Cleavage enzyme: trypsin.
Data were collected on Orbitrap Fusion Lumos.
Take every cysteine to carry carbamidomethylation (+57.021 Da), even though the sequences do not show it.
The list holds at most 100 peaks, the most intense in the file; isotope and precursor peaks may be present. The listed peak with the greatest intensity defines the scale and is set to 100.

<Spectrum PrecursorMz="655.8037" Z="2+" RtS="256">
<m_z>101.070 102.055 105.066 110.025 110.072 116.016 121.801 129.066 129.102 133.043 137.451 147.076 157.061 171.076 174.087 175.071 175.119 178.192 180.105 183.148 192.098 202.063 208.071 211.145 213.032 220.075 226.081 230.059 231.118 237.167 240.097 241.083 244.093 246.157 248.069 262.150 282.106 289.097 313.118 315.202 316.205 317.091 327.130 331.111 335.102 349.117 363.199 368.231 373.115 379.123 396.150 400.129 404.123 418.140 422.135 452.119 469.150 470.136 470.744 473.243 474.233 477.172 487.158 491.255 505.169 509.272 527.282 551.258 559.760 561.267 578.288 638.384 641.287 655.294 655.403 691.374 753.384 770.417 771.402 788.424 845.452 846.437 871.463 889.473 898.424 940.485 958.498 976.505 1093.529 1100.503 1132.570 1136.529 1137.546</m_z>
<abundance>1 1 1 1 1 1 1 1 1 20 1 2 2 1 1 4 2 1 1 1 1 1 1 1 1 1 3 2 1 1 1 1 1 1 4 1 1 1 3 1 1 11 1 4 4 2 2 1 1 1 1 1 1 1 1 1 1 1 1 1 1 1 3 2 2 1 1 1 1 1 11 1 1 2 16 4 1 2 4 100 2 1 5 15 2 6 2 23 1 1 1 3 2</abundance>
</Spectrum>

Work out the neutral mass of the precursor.
From (m/z − 1.00728) × 2 we get 1309.593 Da.

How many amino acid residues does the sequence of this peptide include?
It contains 12 residues.

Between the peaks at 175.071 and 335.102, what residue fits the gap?
Here the gap is 160.031, a match for cysteine (C) with carbamidomethylation with its residue mass of 160.031.

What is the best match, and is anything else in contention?
#1 SSCSTPLSQTSR, 99%

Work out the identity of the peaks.
175.119,y1
262.150,y2
363.199,y3
491.255,y4
578.288,y5
691.374,y6
788.424,y7
889.473,y8
976.505,y9
1136.529,y10
175.071,b2
335.102,b3
422.135,b4
473.243,y4-H2O
474.233,y4-NH3
561.267,y5-NH3
770.417,y7-H2O
771.402,y7-NH3
871.463,y8-H2O
958.498,y9-H2O
559.760,y10-H2O^2
157.061,b2-H2O
317.091,b3-H2O
404.123,b4-H2O
505.169,b5-H2O
147.076,a2
183.148,int(PL-CO)
211.145,int(PL)
220.075,int(SC-CO)
230.059,int(SC-H2O)
248.069,int(SC)
349.117,int(CST)
527.282,int(PLSQT)
101.070,immonium Q
133.043,immonium C(cam)

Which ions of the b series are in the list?
b2, b3 and b4.

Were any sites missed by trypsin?
The peptide contains none.

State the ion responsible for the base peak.
m/z 788.424 represents y7, namely the last 7 residues (PLSQTSR), charge 1+.

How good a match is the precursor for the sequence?
With a calculated m/z of 655.8039, the error comes to -0.3 ppm.